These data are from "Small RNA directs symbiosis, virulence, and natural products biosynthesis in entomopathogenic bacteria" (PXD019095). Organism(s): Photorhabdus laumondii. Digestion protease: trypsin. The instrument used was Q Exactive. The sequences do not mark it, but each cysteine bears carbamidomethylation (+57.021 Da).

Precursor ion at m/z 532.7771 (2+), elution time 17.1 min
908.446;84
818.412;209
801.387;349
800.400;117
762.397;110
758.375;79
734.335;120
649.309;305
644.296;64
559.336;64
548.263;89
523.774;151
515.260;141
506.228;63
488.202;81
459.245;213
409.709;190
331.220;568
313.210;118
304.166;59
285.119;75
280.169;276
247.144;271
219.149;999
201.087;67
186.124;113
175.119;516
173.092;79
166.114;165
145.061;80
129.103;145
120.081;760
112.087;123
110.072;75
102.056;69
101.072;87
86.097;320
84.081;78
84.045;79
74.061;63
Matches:
#1 FVGSDIDRR [99%]
Formula: C45H73N15O15; Matched intensity: 73%; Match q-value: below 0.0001; Protein: Ribosomal RNA large subunit methyltransferase K/L (rlmL, Q7N612); Residues: 258-266; Observed mass: 1063.540 Da; Residues whose order the peaks leave open: S4-D5, I6-D7
Peaks accounted for: 86.097 immonium L/I; 112.087 immonium R-NH3; 120.081 immonium F; 145.061 internal GS; 175.119 y1; 219.149 a2; 247.144 b2; 280.169 y4^2; 304.166 b3; 313.210 y2-H2O; 331.220 y2; 409.709 y7^2; 459.245 y8^2; 506.228 b5; 523.774 precursor-H2O^2; 559.336 y4; 734.335 b7; 800.400 y7-H2O; 801.387 y7-NH3; 818.412 y7